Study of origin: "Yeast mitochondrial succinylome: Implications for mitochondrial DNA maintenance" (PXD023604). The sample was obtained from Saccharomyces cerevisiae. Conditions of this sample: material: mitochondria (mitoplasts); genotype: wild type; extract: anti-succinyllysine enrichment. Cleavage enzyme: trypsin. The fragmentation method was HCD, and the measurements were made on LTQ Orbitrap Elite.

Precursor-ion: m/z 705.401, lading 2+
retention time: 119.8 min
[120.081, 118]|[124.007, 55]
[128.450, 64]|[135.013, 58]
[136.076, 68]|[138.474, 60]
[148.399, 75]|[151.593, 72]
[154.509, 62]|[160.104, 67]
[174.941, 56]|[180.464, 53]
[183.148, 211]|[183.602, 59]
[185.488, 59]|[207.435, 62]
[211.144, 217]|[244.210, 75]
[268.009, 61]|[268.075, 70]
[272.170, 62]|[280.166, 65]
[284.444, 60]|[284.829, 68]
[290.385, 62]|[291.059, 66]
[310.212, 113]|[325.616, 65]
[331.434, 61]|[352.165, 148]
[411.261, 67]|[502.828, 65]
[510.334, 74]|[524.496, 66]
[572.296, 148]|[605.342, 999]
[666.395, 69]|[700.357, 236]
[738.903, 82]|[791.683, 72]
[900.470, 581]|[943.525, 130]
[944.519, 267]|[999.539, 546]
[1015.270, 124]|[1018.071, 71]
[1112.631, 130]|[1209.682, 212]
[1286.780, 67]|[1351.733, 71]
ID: LSPIVSIQWNPR
Probability correct: 99%
Modifications: none | Calculated mass: 1408.7827 Da | Explained intensity: 57% | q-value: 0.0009 | From protein: Lethal(2) giant larvae protein homolog SRO7 (SRO7, Q12038) | Position in protein: 211-222 | Organism: Saccharomyces cerevisiae | Residues whose order the peaks leave open: L1-S2, S6-I7, W9-N10, P11-R12
Ions assigned: 183.148 internal-PI-CO, 211.144 internal-PI, 272.170 y2, 280.166 b3-H2O, 310.212 internal-PIV, 411.261 b4, 510.334 b5, 572.296 y4, 605.342 y10^2, 700.357 y5, 900.470 y7, 999.539 y8, 1112.631 y9, 1209.682 y10